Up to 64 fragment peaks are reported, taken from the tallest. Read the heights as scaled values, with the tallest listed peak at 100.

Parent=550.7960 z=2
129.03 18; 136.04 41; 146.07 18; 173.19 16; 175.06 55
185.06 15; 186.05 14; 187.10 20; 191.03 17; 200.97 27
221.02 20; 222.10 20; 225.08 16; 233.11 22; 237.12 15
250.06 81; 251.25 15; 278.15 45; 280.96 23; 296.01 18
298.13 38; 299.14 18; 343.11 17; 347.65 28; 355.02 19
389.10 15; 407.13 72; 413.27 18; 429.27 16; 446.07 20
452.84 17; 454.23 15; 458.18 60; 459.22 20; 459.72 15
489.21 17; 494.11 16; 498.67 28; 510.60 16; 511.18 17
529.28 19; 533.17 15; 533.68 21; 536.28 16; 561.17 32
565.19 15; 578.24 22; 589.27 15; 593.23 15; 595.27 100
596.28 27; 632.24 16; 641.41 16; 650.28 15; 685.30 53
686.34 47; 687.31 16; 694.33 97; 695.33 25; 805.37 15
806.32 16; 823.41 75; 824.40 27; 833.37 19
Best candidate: NYEVHGIIR 99%
Mods: none
Bond coverage: 5 of 8
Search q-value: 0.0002
Protein match: GDP-mannose 4,6-dehydratase (gmd, Q118X8)
Position in protein: 28-36
Protein's organism: Trichodesmium erythraeum
Observed mass: 1099.577 Da
Order not shown by the fragments: N1-Y2, G6-I8
Peak assignments:
175.06	y1
458.18	y4
595.27	y5
298.13	y5++
694.33	y6
347.65	y6++
823.41	y7
278.15	b2
407.13	b3
578.24	y5-NH3
805.37	y7-H2O
389.10	b3-H2O
250.06	a2
136.04	imm(Y)
459.22	y4 13C
596.28	y5 13C
695.33	y6 13C
824.40	y7 13C

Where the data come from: In terms of species, the sample is from Trichodesmium erythraeum IMS101. Conditions of this sample: strain: IMS101. The proteins were cleaved with trypsin. Analysis was carried out on Orbitrap Fusion. Fragments were measured at unit resolution, so match them within 0.5 m/z.